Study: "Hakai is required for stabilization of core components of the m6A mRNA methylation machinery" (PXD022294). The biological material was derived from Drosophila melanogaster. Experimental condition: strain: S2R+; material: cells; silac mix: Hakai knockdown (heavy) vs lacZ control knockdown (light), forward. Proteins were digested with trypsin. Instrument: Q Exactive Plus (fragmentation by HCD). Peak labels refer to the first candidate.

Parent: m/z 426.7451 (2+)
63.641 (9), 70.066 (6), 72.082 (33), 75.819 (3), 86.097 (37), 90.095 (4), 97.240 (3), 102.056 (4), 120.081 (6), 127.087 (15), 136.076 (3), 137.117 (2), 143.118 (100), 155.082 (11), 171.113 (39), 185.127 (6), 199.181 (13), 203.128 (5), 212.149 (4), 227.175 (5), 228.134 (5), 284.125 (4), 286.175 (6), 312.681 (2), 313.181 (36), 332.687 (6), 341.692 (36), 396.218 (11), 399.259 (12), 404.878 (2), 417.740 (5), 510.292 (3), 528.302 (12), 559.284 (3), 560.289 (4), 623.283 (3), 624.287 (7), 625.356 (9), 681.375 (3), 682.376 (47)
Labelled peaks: 185.13 -> y1 +R[Label:13C(6)15N(4)] | 286.18 -> y2 +T | 399.26 -> y3 +I | 528.30 -> y4 +E | 625.36 -> y5 +P | 313.18 -> y5++ | 682.38 -> y6 +G | 341.69 -> y6++ | 171.11 -> b2 +AV | 228.13 -> b3 +G | 510.29 -> y4-H2O | 332.69 -> y6-H2O++ | 143.12 -> a2 | 417.74 -> precursor-H2O++ | 127.09 -> internal-GP-CO | 155.08 -> internal-GP | 284.13 -> internal-GPE | 70.07 -> Imm-P | 72.08 -> Imm-V | 86.10 -> Imm-L/I | 102.06 -> Imm-E
ID: AVGPEITR[Label:13C(6)15N(4)]
Confidence in the match: 99%
Alternatives: nothing close
Monoisotopic mass: 851.4740 Da; Precursor error: +1.9 ppm; Matched intensity: 83%; Bond coverage: 6 of 7; Protein: Serine/threonine-protein phosphatase PP2A 65 kDa regulatory subunit (Pp2A-29B, P36179); Location: 275-282; Protein's organism: Drosophila melanogaster; Observed mass: 851.476 Da; Residues the ladder does not order: A1-V2